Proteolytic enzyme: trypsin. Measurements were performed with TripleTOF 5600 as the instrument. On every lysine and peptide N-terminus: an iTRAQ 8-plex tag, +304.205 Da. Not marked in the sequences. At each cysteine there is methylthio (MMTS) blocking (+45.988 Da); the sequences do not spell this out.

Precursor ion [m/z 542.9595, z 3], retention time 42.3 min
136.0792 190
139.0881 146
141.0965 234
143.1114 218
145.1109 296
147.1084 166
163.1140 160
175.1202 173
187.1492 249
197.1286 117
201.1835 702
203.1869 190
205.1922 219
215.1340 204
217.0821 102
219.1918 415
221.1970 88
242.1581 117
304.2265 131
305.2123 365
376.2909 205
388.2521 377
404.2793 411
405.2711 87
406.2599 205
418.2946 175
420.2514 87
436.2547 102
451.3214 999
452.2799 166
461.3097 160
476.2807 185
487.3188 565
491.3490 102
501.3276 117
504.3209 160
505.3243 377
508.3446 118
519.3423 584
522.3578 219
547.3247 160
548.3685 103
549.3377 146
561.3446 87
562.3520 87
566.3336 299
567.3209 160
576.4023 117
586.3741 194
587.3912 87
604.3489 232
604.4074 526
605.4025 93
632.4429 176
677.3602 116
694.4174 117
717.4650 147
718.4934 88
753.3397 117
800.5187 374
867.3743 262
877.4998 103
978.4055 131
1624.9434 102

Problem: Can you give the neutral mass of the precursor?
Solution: In daltons, 1625.857, from (m/z − 1.00728) × 3.

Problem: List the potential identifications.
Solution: TLIQNCGASTIR
Estimated confidence: firm, 99%

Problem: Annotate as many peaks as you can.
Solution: 175.1202 -> y1, 476.2807 -> y4, 547.3247 -> y5, 604.3489 -> y6, 753.3397 -> y7, 867.3743 -> y8, 406.2599 -> b1, 519.3423 -> b2, 978.4055 -> y9-NH3, 501.3276 -> b2-H2O, 491.3490 -> a2, 305.2123 -> tag ion

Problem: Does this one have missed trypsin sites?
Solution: The peptide contains none.

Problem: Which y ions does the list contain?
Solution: y1, y4, y5, y6, y7 and y8.